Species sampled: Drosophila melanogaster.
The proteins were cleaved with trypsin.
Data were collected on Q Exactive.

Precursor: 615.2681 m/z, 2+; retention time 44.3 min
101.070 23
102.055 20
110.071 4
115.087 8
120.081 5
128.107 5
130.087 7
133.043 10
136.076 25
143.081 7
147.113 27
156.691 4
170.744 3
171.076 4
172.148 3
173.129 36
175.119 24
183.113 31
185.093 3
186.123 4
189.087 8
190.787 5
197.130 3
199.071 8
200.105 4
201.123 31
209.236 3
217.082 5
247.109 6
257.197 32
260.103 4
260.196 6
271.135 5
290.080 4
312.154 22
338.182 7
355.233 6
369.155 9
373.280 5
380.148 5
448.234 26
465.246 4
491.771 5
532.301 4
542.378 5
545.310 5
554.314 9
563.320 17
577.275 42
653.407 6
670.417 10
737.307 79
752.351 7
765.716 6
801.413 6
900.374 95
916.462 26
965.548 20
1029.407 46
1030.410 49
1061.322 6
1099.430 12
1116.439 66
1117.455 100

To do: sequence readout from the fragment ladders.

A neutral mass of 1228.522 Da follows from the precursor at m/z 615.2681 with charge 2+.

The y series is read from the C-terminus and starts from water plus a proton (19.018):
y1 175.119: +156.101 = R
y3 448.234: +273.115 = a gap that may be C(+57.02) + L/I, or S + W (this step gives no order)
y4 577.275: +129.041 = E
y5 737.307: +160.032 = C(+57.02)
y6 900.374: +163.067 = Y
y7 1029.407: +129.033 = E
y8 1116.439: +87.032 = S
The whole peptide (MH+) lies 113.09 above the last y ion, matching L/I

Combined: LSEYC[Carbamidomethyl]E{273.115}R. These steps give only the mass of each gap. Read L as L or I.

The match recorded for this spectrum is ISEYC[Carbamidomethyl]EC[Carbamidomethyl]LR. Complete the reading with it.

273.115: C[Carbamidomethyl]L, 273.115 by calculation
Whole peptide: calculated 1228.522 Da, measured 1228.522.

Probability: 99%
Ion assignments: [(102.055, "E immonium"), (133.043, "C(cam) immonium"), (136.076, "Y immonium"), (173.129, "a_2"), (175.119, "y_1"), (183.113, "b_2-H2O"), (189.087, "internal SE-CO"), (199.071, "internal SE-H2O"), (201.123, "b_2"), (217.082, "internal SE"), (290.080, "internal C[Carbamidomethyl]E"), (312.154, "b_3-H2O"), (369.155, "y_5^2+"), (448.234, "y_3"), (577.275, "y_4"), (737.307, "y_5"), (900.374, "y_6"), (1029.407, "y_7"), (1030.410, "y_7 M+1"), (1116.439, "y_8")]